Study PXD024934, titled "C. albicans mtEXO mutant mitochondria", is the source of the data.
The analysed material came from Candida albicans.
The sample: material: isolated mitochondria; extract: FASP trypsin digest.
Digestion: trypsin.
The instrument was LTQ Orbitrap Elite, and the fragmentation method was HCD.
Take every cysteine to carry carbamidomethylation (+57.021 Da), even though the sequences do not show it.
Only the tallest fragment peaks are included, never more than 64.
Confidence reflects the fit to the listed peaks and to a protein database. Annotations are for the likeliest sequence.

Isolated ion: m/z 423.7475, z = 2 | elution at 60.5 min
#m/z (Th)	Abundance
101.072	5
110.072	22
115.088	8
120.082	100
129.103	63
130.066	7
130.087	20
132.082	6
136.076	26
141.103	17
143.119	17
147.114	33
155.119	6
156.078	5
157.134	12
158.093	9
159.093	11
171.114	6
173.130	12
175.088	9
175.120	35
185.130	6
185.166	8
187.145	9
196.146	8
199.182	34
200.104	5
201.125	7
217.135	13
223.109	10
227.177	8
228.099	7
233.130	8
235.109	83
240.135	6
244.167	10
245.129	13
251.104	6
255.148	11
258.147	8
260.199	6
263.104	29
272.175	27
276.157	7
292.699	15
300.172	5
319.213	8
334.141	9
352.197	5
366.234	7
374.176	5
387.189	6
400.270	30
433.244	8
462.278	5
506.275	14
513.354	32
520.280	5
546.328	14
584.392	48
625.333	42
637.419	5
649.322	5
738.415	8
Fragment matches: 120.08: imm. F; 157.13: int(AI-CO); 158.09: y1-NH3; 175.12: y1; 185.13: int(AI); 235.11: a2; 255.15: y2-NH3; 263.10: b2; 272.18: y2; 292.70: y5²⁺; 334.14: b3; 366.23: y6²⁺; 400.27: y3; 513.35: y4; 584.39: y5
Interpretation: DFAIKPR - 0.99
Modifications: none | Formula: C39H63N11O10 | Calculated monoisotopic mass: 845.4759 Da | Precursor error: +5.3 ppm | Cleavages seen: 6 of 6 | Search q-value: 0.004 | Source protein: Probable electron transfer flavoprotein subunit beta (CAALFM_CR09510CA, A0A1D8PTZ6) | Taxon: Candida albicans | Measured neutral mass: 845.480 Da | Cleavage: one end was not made by the enzyme | Residues the ladder does not order: none